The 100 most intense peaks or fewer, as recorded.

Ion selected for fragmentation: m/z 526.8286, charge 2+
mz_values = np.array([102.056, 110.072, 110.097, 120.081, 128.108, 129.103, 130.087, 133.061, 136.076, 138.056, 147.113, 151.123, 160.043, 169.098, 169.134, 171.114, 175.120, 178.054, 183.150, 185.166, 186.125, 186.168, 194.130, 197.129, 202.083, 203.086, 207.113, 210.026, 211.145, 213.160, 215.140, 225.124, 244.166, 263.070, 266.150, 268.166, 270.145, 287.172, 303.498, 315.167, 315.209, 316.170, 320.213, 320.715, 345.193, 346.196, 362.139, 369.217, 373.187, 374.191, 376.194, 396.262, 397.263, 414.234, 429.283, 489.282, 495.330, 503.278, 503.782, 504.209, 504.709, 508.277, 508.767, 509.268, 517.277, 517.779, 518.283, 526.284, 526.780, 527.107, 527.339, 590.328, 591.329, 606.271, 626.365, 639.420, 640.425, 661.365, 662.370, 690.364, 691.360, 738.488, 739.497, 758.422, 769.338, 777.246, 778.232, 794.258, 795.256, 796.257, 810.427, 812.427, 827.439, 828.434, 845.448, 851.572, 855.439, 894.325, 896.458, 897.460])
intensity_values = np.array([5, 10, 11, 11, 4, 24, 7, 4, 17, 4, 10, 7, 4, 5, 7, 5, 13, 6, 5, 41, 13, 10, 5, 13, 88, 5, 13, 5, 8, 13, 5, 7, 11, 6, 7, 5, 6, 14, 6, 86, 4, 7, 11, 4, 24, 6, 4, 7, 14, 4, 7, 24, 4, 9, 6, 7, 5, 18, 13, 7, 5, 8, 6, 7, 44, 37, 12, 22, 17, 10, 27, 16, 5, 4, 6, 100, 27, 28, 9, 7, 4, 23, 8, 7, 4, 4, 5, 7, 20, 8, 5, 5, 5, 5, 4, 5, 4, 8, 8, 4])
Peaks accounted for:
147.11	y(1)
244.17	y(2)
429.28	y(4)
639.42	y(6)
320.21	y(6)++
738.49	y(7)
851.57	y(8)
202.08	b(2)
315.17	b(3)
414.23	b(4)
129.10	y(1)-H2O
130.09	y(1)-NH3
287.17	a(3)
268.17	int. PIG
396.26	int. PIGK
203.09	b(2) iso1
316.17	b(3) iso1
320.72	y(6)++ iso1
397.26	int. PIGK iso1
640.43	y(6) iso1
739.50	y(7) iso1
Leading candidate: SNIVPIGKPK
Confidence: confident, 99%
Alternatives: nothing close
Modified residues: none | Monoisotopic mass: 1051.6390 Da | Precursor error: +3.5 ppm | Protein: Stage 0 sporulation protein A homolog (spo0A, A0ABT6TEV6) | Location: 149-158 | Observed mass: 1051.643 Da | Order taken from the database: S1-N2, P5-I6, G7-K8

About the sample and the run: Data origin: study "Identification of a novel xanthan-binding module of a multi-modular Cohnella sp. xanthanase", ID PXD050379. Sample organism: Cohnella sp. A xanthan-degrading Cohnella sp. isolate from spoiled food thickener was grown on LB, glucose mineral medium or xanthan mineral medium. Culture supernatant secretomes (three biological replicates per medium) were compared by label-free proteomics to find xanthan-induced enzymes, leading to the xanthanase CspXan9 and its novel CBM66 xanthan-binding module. Sample details: strain: 56 VKM B-36720; genome: JAZDQE000000000; material: culture supernatant (secretome); extract: in-gel tryptic digest. Peptides were produced with trypsin as the protease. The instrument was Q Exactive HF, and the fragmentation method was HCD.